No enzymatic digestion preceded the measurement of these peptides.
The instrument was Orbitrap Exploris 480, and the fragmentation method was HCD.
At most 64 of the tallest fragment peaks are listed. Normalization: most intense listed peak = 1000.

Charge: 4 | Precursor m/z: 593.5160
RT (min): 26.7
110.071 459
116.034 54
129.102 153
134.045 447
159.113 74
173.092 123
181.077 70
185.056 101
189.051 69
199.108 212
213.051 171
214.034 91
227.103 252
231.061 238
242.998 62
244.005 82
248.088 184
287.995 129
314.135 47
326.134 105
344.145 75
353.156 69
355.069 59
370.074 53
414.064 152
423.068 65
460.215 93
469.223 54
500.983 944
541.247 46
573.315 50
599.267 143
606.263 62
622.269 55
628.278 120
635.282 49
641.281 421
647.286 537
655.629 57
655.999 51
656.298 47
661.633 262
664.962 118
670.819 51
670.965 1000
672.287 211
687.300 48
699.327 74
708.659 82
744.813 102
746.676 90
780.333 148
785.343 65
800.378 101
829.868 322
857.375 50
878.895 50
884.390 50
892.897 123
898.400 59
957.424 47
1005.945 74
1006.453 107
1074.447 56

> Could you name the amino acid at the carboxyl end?
The residue is aspartate (D).

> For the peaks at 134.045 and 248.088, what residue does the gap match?
The separation is 114.043, consistent with asparagine (N) at residue mass 114.043.

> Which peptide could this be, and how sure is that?
* PESKDDKHGSYEDAVHSGALND, 0.99

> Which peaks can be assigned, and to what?
y1 at 134.045 | y2 at 248.088 | b2 at 227.103 | b3 at 314.135 | b6 at 672.287 | b7 at 800.378 | b8^2 at 469.223 | b10^2 at 541.247 | b12^2 at 687.300 | b13^2 at 744.813 | b14^2 at 780.333 | b15^2 at 829.868 | b16^2 at 898.400 | b16^3 at 599.267 | b17^3 at 628.278 | b18^3 at 647.286 | b19^2 at 1005.945 | b19^3 at 670.965 | b20^3 at 708.659 | b21^3 at 746.676 | y1-H2O at 116.034 | y2-NH3 at 231.061 | y3-NH3 at 344.145 | b8-H2O^2 at 460.215 | a2 at 199.108 | HSGA internal at 353.156 | immonium H at 110.071 | b19^2 13C at 1006.453

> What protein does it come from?
T-complex protein 1 subunit alpha (TCP1, P17987, Homo sapiens), residues 535 to 556.

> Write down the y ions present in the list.
y1 and y2.

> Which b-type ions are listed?
b2, b3, b6, b7, b8, b10, b12, b13, b14, b15, b16, b17, b18, b19, b20 and b21.